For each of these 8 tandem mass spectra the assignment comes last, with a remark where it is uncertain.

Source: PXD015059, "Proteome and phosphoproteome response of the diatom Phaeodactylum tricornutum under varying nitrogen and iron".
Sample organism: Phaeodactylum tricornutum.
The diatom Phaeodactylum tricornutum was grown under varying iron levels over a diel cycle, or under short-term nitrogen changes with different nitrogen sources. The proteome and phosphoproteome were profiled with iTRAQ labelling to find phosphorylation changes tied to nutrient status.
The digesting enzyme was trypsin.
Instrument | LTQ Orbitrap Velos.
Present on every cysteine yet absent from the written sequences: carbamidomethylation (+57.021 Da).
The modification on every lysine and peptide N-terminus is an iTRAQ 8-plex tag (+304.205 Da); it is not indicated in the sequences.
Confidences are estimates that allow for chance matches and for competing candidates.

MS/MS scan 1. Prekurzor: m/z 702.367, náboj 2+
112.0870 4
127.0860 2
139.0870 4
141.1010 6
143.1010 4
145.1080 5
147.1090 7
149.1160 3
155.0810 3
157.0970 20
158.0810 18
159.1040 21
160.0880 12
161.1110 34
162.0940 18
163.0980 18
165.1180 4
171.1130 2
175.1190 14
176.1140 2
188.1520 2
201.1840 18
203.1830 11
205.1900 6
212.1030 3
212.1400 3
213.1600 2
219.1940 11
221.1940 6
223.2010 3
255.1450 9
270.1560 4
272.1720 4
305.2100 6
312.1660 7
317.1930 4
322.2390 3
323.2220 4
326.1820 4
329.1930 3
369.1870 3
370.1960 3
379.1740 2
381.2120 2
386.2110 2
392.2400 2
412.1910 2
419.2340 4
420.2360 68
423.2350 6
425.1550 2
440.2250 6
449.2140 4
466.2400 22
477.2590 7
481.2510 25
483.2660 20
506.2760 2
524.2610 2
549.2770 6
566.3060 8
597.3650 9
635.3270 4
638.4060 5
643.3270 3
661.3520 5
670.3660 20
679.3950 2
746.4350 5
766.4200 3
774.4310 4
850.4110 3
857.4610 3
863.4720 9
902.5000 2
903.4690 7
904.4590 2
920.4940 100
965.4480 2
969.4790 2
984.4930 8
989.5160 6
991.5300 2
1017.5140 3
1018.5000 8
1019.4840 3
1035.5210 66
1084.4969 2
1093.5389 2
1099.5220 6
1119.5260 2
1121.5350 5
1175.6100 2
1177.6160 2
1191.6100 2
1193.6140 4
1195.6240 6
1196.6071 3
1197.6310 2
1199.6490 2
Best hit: N[+0.9840]GPSLM[+15.9949]PGGPR
Match confidence: 99%
Other contenders: none in contention
Fragment ions:
y1	175.1190
y2	272.1720
y3	329.1930
y4	386.2110
y5	483.2660
y10	984.4930
b1	420.2360
b2	477.2590
b4	661.3520
b5	774.4310
y2-NH3	255.1450
y3-NH3	312.1660
y4-NH3	369.1870
y5-NH3	466.2400
y6-CH4SO	566.3060
y8-CH4SO	766.4200
y9-CH4SO	863.4720
y10-CH4SO	920.4940
b4-H2O	643.3270
b6-CH4SO	857.4610
a1	392.2400
a5	746.4350
precursor-CH4SO++	670.3660
PGG internal	212.1030
Imm-R-NH3	112.0870
whole tag	305.2100

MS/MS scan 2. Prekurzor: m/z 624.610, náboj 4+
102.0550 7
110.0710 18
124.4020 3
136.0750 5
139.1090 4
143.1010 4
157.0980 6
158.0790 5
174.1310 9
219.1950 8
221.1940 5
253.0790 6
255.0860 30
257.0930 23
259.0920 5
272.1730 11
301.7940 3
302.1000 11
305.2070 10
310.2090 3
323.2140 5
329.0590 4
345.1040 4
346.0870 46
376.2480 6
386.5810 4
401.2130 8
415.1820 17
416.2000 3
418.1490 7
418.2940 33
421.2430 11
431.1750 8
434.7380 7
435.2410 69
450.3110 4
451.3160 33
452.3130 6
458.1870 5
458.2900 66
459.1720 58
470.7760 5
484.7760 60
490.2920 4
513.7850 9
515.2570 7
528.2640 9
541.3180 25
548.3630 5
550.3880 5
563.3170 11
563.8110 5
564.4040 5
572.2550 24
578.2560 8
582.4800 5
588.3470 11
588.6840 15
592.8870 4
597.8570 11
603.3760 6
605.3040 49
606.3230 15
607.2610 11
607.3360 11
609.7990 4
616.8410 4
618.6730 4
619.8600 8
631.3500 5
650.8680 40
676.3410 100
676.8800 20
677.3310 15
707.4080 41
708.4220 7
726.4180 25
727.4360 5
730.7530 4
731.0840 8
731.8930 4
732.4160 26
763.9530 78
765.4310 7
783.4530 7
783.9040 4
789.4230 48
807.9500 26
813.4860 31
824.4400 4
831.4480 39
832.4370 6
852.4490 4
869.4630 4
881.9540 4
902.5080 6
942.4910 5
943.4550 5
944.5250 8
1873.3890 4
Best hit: NALEHVILGTQFYRPK via the M+1 peak
Match confidence: 98%
Other contenders: none in contention
Fragment ions:
y1	451.3160
y2	548.3630
y8++	650.8680
y9++	707.4080
y10++	763.9530
y11++	813.4860
y12+++	588.3470
b2	490.2920
b3	603.3760
b4	732.4160
b5++	435.2410
b6++	484.7760
b7++	541.3180
b8++	597.8570
y6-NH3++	563.3170
b5-NH3	852.4490
precursor-H2O++++	619.8600
Imm-E	102.0550
Imm-H	110.0710
Imm-Y	136.0750
y12+++ M+1	588.6840

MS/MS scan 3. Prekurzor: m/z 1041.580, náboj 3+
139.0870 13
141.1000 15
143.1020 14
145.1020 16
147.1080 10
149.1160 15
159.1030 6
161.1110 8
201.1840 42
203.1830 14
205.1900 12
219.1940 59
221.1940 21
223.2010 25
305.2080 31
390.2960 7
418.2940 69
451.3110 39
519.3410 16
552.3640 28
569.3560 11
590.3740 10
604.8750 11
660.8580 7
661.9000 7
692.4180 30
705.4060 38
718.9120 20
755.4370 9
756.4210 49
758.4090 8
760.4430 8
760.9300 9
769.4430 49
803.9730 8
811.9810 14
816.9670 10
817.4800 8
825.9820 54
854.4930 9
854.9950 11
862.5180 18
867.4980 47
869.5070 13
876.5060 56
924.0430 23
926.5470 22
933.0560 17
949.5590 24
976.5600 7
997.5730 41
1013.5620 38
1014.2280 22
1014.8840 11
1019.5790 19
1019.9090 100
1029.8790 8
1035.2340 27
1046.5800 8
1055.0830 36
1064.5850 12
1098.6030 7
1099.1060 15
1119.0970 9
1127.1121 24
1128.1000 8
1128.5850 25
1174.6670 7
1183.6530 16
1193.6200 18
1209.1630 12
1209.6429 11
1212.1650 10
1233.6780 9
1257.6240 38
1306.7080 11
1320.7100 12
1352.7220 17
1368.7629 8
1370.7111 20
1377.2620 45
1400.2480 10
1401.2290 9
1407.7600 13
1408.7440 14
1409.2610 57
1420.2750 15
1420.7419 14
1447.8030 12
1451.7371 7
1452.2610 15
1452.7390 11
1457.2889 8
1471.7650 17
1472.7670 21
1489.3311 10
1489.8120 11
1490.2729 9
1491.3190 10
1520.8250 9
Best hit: LTADKANNTLTIEDSGIGM[+15.9949]TK via the M+1 peak
Match confidence: 99%
Other contenders: none in contention
Fragment ions:
y1	451.3110
y2	552.3640
y4	756.4210
y5	869.5070
y7	1013.5620
y8	1128.5850
y9	1257.6240
y10	1370.7111
y11	1471.7650
y17++	1209.1630
y20++	1352.7220
b1	418.2940
b2	519.3410
b3	590.3740
b4	705.4060
b5++	569.3560
b6++	604.8750
b7++	661.9000
b8++	718.9120
b9++	769.4430
b10++	825.9820
b11++	876.5060
b12++	933.0560
b13++	997.5730
b14++	1055.0830
b15++	1098.6030
b16++	1127.1121
b17++	1183.6530
b18++	1212.1650
y4-CH4SO	692.4180
y7-CH4SO	949.5590
y8-CH4SO	1064.5850
y10-CH4SO	1306.7080
y11-CH4SO	1407.7600
y20-CH4SO++	1320.7100
b9-H2O++	760.4430
b9-NH3++	760.9300
b10-H2O++	816.9670
b10-NH3++	817.4800
b11-H2O++	867.4980
b12-H2O++	924.0430
b14-NH3++	1046.5800
a1	390.2960
precursor-CH4SO+++	1019.9090
precursor-H2O+++	1035.2340
b15++ M+1	1099.1060
y11 M+1	1472.7670

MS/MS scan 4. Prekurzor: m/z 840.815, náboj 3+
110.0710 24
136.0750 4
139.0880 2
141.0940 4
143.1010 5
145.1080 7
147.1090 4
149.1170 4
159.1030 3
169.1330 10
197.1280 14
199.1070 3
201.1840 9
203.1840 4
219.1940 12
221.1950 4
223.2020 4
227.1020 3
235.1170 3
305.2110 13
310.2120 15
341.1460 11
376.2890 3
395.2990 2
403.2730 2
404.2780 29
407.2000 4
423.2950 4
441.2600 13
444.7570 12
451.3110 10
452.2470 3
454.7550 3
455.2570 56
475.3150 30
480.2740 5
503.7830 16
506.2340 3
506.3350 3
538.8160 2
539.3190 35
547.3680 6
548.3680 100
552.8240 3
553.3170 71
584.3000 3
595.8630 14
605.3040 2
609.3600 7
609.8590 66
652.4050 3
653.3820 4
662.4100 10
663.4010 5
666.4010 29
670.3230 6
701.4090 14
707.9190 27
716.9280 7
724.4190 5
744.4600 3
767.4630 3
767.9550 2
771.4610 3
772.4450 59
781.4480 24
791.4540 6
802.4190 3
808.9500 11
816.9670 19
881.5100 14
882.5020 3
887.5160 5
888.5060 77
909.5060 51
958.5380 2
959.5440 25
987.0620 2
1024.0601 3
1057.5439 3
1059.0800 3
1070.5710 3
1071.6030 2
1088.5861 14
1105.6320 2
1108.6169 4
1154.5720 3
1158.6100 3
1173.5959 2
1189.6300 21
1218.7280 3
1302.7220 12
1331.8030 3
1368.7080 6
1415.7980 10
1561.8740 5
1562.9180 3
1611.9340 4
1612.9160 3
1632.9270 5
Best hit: VAPEAHPVLLTEAPQ[+0.9840]NPK
Match confidence: 55%
Other contenders: VAPEAHPVLLTEAPQN[+0.9840]PK (40%)
Fragment ions (top candidate):
y1	451.3110
y2	548.3680
y3	662.4100
y4	791.4540
y5	888.5060
y5++	444.7570
y6	959.5440
y6++	480.2740
y7	1088.5861
y8	1189.6300
y9	1302.7220
y10	1415.7980
y12	1611.9340
y17++	1059.0800
b1	404.2780
b2	475.3150
b4	701.4090
b5	772.4450
b6	909.5060
b6++	455.2570
b7++	503.7830
b8	1105.6320
b8++	553.3170
b9	1218.7280
b9++	609.8590
b10	1331.8030
b10++	666.4010
b11++	716.9280
b12	1561.8740
b12++	781.4480
b13	1632.9270
b13++	816.9670
y7-H2O	1070.5710
b11-H2O++	707.9190
a1	376.2890
a6	881.5100
PV-CO internal	169.1330
PV internal	197.1280
PE-CO internal	199.1070
PE internal	227.1020
HP internal	235.1170
PVL internal	310.2120
PQ[+0.9840]N internal	341.1460
PVLL internal	423.2950
PVLLTE internal	653.3820
Imm-H	110.0710
whole tag	305.2110

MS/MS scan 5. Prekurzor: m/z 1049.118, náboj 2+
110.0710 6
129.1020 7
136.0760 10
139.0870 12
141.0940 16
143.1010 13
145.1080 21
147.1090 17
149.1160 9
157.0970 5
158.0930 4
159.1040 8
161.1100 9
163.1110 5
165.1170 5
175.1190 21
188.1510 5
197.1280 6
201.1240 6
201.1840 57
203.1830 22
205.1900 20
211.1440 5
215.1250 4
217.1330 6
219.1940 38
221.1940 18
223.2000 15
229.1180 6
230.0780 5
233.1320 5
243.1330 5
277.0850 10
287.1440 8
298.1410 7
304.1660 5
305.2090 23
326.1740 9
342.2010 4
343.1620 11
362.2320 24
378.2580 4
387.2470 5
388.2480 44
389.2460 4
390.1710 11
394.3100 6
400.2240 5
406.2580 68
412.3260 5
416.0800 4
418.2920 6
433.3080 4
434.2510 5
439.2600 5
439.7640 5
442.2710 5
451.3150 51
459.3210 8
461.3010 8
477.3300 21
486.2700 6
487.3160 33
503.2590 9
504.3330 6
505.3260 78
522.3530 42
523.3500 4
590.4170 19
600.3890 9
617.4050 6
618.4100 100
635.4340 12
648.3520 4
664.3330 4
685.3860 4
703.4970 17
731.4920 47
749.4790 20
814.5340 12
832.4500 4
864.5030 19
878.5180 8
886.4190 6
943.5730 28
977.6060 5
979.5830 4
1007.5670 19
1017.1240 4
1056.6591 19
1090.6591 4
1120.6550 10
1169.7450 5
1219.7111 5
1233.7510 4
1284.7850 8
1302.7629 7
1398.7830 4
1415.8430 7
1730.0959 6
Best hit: TVLIM[+15.9949]ELIN[+0.9840]NIAK
Match confidence: 99%
Other contenders: none in contention
Fragment ions:
y1	451.3150
y2	522.3530
y3	635.4340
y4	749.4790
y5	864.5030
y7	1090.6591
y8	1219.7111
b1	406.2580
b2	505.3260
b3	618.4100
b4	731.4920
b5	878.5180
b6	1007.5670
b7	1120.6550
y1-H2O	433.3080
b2-H2O	487.3160
b5-CH4SO	814.5340
b6-CH4SO	943.5730
b7-CH4SO	1056.6591
b8-CH4SO	1169.7450
a1	378.2580
a2	477.3300
a3	590.4170
a4	703.4970
precursor-CH4SO++	1017.1240
IN[+0.9840]-CO internal	201.1240
IN[+0.9840] internal	229.1180
N[+0.9840]N internal	230.0780
EL internal	243.1330
M[+15.9949]E internal	277.0850
LIN[+0.9840] internal	342.2010
IN[+0.9840]N internal	343.1620
whole tag	305.2090

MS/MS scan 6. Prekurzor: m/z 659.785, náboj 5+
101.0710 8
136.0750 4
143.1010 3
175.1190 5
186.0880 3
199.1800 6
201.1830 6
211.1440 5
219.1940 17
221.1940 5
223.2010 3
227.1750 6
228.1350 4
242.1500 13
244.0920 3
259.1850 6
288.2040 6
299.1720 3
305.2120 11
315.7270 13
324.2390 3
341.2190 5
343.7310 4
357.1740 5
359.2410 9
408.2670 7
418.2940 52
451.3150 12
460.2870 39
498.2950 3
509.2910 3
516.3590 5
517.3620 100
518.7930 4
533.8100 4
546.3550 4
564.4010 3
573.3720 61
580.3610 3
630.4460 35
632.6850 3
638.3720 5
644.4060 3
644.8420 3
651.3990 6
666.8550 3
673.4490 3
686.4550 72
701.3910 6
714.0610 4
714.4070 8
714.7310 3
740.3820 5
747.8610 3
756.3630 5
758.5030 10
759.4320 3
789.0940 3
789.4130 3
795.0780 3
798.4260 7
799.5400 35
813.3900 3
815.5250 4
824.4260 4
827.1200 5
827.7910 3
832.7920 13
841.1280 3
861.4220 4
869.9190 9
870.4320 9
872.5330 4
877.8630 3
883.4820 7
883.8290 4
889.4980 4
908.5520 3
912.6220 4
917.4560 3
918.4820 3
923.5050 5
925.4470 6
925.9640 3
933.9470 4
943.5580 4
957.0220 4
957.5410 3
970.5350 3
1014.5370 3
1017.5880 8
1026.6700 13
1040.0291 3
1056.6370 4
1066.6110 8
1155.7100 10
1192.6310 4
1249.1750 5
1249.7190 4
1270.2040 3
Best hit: IVLQGSDFSDNKNLQ[+0.9840]NLLILTAIR
Match confidence: 85%
Other contenders: IVLQGSDFSDNKN[+0.9840]LQNLLILTAIR (5%)
Fragment ions (top candidate):
y1	175.1190
y2	288.2040
y3	359.2410
y4	460.2870
y5	573.3720
y6	686.4550
y6++	343.7310
y7	799.5400
y8	912.6220
y9	1026.6700
y10	1155.7100
b1	418.2940
b2	517.3620
b3	630.4460
b4	758.5030
b5	815.5250
b7	1017.5880
b12++	957.0220
QG internal	186.0880
LL-CO internal	199.1800
LL internal	227.1750
NL internal	228.1350
LQ internal	242.1500
Q[+0.9840]N internal	244.0920
LQG internal	299.1720
VLQ internal	341.2190
NLQ[+0.9840] internal	357.1740
Imm-Q	101.0710
whole tag	305.2120

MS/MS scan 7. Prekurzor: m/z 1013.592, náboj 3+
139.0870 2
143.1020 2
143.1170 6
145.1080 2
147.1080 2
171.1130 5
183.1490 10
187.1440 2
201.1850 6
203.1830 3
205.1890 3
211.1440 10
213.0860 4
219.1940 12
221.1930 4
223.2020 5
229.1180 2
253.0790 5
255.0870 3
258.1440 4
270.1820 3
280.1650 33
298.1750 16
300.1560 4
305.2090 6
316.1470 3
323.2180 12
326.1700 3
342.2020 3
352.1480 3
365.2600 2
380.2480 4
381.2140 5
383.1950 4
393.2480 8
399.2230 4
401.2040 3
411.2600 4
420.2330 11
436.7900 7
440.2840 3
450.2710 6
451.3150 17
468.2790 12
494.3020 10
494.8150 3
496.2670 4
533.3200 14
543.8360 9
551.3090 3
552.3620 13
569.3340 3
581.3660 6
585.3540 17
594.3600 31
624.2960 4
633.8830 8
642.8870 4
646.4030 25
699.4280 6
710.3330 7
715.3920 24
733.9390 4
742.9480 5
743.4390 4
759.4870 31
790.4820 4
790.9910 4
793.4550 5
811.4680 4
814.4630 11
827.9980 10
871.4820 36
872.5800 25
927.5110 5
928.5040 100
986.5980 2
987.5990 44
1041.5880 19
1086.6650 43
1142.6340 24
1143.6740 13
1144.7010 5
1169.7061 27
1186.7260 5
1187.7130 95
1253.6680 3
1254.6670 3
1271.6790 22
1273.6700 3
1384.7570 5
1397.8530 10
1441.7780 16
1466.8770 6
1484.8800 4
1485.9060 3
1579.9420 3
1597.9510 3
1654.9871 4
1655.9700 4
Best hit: DILLLDVTPLSLGIETLGGVM[+31.9898]TK
Match confidence: 90%
Other contenders: none in contention
Fragment ions:
y1	451.3150
y2	552.3620
y3	715.3920
y4	814.4630
y5	871.4820
y6	928.5040
y7	1041.5880
y8	1142.6340
y9	1271.6790
y10	1384.7570
y11	1441.7780
b1	420.2330
b2	533.3200
b3	646.4030
b4	759.4870
b5	872.5800
b6	987.5990
b7	1086.6650
b8	1187.7130
b10	1397.8530
b11	1484.8800
b12	1597.9510
b13	1654.9871
y4-NH3++	399.2230
y9-H2O	1253.6680
b8-H2O	1169.7061
b11-H2O	1466.8770
b12-H2O	1579.9420
LG-CO internal	143.1170
LG internal	171.1130
PL-CO internal	183.1490
PL internal	211.1440
LD internal	229.1180
SLG internal	258.1440
VTP-H2O internal	280.1650
VTP internal	298.1750
GIE internal	300.1560
DVT internal	316.1470
LLD internal	342.2020
GIET internal	401.2040
VTPL internal	411.2600
PLSLG internal	468.2790
PLSLGI internal	581.3660
whole tag	305.2090
y9-H2O M+1	1254.6670

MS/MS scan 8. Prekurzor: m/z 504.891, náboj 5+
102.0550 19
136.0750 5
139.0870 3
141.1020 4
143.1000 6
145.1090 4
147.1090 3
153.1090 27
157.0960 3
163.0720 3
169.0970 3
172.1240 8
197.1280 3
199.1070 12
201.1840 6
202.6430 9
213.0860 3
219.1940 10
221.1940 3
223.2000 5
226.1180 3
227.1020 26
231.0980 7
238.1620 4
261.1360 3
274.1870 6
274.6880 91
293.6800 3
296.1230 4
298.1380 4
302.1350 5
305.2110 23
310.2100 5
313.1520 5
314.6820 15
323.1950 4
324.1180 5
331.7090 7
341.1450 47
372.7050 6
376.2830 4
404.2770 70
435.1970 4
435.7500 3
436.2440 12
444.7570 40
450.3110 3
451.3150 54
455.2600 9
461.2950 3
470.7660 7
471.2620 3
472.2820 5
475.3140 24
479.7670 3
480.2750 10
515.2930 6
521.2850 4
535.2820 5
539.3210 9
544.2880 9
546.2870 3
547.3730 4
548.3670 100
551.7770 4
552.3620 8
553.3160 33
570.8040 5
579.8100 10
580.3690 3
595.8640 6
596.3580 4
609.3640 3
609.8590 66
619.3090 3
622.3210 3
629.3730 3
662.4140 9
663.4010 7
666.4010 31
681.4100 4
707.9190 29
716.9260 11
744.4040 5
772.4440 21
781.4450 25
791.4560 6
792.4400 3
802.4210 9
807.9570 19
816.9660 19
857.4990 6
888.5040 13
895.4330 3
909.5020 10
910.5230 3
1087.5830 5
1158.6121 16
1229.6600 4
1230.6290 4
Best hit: VAPEAHPVLLTEAPQ[+0.9840]NPK
Match confidence: 85%
Other contenders: VAPEAHPVLLTEAPQN[+0.9840]PK (10%)
Fragment ions (top candidate):
y1	451.3150
y2	548.3670
y2++	274.6880
y3	662.4140
y3++	331.7090
y4	791.4560
y5	888.5040
y5++	444.7570
y6++	480.2750
y14++	910.5230
b1	404.2770
b2	475.3140
b5	772.4440
b6	909.5020
b6++	455.2600
b8++	553.3160
b9++	609.8590
b10++	666.4010
b11++	716.9260
b12++	781.4450
b13++	816.9660
y3-NH3++	323.1950
y5-NH3++	436.2440
b11-H2O++	707.9190
b13-H2O++	807.9570
a1	376.2830
AP-CO internal	141.1020
AP internal	169.0970
PV internal	197.1280
PE-CO internal	199.1070
TE-H2O internal	213.0860
PE internal	227.1020
TE internal	231.0980
APE internal	298.1380
TEA internal	302.1350
PVL internal	310.2100
PQ[+0.9840]N internal	341.1450
PEAH internal	435.1970
Imm-E	102.0550
whole tag	305.2110